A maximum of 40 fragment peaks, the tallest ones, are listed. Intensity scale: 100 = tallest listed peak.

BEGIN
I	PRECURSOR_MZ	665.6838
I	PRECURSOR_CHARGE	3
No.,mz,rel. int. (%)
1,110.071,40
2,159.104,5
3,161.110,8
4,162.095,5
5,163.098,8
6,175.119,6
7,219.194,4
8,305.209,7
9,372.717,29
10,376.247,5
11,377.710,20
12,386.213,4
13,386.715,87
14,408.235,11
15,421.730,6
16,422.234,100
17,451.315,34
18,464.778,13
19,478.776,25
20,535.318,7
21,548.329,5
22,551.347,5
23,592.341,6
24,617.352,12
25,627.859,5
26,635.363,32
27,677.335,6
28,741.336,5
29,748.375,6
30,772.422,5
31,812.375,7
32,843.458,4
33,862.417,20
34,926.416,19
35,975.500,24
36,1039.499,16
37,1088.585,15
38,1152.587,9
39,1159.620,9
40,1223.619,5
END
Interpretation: (itraq8)-AATSHAILNANYM(ox)AAR
Confidence: 0.99
Modifications: an iTRAQ 8-plex tag on the N-terminus and oxidation on M13 | Formula: C78[13C]7H139N26[15N]O26S | Monoisotopic mass: 1994.0310 Da | Mass error: -0.7 ppm | Cleavages seen: 10 of 15 | Source protein: Glycine cleavage system P protein (GDCP, B7G5Z8) | Position in protein: 816-831 | Observed mass: 1994.030 Da | Residues the ladder does not order: A2-T3, N11-A15
Peak labels: 110.071 [immonium H]; 175.119 [y1]; 376.247 [b1]; 377.710 [b5-H2O++]; 386.715 [b5++]; 422.234 [b6++]; 478.776 [b7++]; 535.318 [b8++]; 548.329 [b3]; 592.341 [b9++]; 617.352 [b4-H2O]; 627.859 [b10++]; 635.363 [b4]; 677.335 [y6-CH4SO]; 741.336 [y6]; 748.375 [y7-CH4SO]; 772.422 [b5]; 812.375 [y7]; 843.458 [b6]; 862.417 [y8-CH4SO]; 926.416 [y8]; 975.500 [y9-CH4SO]; 1039.499 [y9]; 1088.585 [y10-CH4SO]; 1152.587 [y10]; 1159.620 [y11-CH4SO]; 1223.619 [y11]

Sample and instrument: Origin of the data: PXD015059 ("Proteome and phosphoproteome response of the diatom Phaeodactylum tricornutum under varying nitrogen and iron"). The biological source of the sample is Phaeodactylum tricornutum. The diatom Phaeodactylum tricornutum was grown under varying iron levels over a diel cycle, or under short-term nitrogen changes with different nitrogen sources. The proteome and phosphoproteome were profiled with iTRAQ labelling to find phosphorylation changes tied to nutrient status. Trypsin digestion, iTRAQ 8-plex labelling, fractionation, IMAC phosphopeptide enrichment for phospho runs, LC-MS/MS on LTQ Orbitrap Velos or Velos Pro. Sample details: material: cells. The digest was prepared with trypsin. Mass spectrometer used: LTQ Orbitrap Velos.